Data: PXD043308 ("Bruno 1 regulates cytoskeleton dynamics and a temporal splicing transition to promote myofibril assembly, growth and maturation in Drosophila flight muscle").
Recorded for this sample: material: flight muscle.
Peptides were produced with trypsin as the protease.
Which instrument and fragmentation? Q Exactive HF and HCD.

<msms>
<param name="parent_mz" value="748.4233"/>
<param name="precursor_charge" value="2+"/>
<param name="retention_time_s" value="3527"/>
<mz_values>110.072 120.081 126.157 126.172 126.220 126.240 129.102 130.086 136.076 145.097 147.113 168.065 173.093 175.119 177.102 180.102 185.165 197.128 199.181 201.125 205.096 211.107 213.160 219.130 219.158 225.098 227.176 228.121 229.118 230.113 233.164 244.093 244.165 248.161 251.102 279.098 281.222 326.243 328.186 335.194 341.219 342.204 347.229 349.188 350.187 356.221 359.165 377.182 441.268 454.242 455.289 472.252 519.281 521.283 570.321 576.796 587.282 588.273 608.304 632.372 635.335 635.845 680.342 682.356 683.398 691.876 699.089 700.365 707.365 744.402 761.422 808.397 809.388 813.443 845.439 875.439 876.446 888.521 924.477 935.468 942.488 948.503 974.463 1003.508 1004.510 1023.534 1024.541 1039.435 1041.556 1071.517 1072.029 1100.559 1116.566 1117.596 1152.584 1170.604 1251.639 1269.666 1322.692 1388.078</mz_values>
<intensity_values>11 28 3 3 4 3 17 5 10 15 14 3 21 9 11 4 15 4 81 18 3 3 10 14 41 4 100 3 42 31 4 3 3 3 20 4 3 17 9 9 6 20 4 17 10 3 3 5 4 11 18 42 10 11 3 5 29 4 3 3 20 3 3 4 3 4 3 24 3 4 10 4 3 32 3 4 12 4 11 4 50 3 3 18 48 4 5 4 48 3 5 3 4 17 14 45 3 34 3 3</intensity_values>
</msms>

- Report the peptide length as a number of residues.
  Residue count: 13.

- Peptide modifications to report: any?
  No, there is none to report.

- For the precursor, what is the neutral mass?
  1494.832 Da = 2 × (m/z − 1.00728).

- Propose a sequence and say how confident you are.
  LLVEVELIDHSTK (99%)

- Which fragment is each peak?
  110.072 -> imm H, 129.102 -> y1-H2O, 130.086 -> y1-NH3, 147.113 -> y1, 185.165 -> internal LV-CO, 199.181 -> a2, 201.125 -> internal VE-CO, 211.107 -> internal VE-H2O, 213.160 -> internal LV, 225.098 -> internal HS, 227.176 -> b2, 229.118 -> internal VE, 248.161 -> y2, 326.243 -> b3, 328.186 -> internal VEV, 335.194 -> y3, 342.204 -> internal LVE, 356.221 -> internal ELI, 441.268 -> internal LVEV, 454.242 -> y4-H2O, 455.289 -> b4, 472.252 -> y4, 521.283 -> y9++, 576.796 -> y10-H2O++, 587.282 -> y5, 635.335 -> y11++, 682.356 -> y6-H2O, 683.398 -> b6, 691.876 -> y12++, 700.365 -> y6, 813.443 -> y7, 924.477 -> y8-H2O, 942.488 -> y8, 1023.534 -> y9-H2O, 1024.541 -> y9-NH3, 1041.556 -> y9, 1152.584 -> y10-H2O, 1170.604 -> y10, 1251.639 -> y11-H2O, 1269.666 -> y11
Probably co-isolated: TAGFIGADQLGDSLK (2+, m/z 746.89): 173.093 -> b2, 230.113 -> b3, 347.229 -> y3, 377.182 -> b4, 519.281 -> y5, 1003.508 -> y10